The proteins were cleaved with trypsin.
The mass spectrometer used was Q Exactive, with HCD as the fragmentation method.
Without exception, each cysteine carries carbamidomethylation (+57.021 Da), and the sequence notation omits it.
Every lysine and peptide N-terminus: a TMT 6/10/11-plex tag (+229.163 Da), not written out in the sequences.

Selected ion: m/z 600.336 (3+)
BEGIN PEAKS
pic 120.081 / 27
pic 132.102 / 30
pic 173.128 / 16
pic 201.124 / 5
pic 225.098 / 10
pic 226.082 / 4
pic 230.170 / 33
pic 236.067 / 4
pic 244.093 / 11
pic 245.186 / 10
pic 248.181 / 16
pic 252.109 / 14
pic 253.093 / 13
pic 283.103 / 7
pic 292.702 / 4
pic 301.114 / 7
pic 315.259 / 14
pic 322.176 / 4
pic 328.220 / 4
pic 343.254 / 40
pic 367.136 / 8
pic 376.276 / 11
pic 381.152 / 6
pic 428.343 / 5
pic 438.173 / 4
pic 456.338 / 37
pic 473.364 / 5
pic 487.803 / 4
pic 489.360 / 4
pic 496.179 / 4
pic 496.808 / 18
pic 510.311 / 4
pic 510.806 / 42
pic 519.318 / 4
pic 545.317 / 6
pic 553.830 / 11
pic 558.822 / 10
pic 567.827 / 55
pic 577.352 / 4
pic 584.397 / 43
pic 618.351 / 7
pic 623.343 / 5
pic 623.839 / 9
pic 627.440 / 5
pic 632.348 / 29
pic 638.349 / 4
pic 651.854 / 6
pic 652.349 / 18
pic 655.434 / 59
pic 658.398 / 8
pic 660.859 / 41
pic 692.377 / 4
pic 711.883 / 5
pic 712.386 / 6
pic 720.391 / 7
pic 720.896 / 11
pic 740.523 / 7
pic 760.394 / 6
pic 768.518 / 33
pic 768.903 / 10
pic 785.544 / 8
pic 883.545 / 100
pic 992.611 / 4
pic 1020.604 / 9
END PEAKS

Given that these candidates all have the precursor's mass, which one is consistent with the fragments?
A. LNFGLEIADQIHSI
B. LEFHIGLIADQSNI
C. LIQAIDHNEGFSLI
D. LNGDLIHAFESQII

C
Count of matched b and y ions: 2 for A, 3 for B, 13 for C and 3 for D.

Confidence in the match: 99%
Peak annotations: b6 at 883.545, b4 at 655.434, b8(2+) at 567.827, b3 at 584.397, b7(2+) at 510.806, b10(2+) at 660.859, b1 at 343.254, b2 at 456.338, tag ion at 230.170, b5 at 768.518, y1 at 132.102, b9(2+) at 632.348, imm(F) at 120.081, b10-NH3(2+) at 652.349, int SL-CO at 173.128, a1 at 315.259, int HN at 252.109, int DH at 253.093, int NE at 244.093, int DH-CO at 225.098, y2 at 245.186, b12-H2O(2+) at 768.903, b8-H2O(2+) at 558.822, b7 at 1020.604, b9-NH3(2+) at 623.839, int DHN at 367.136, int NEG-H2O at 283.103, int NEG at 301.114, a5 at 740.523, b10-H2O(2+) at 651.854, int HNE at 381.152, int SL at 201.124, a4 at 627.440, b9-H2O(2+) at 623.343, a2 at 428.343, int HNEG at 438.173, int NE-H2O at 226.082, a7 at 992.611, int DHNE at 496.179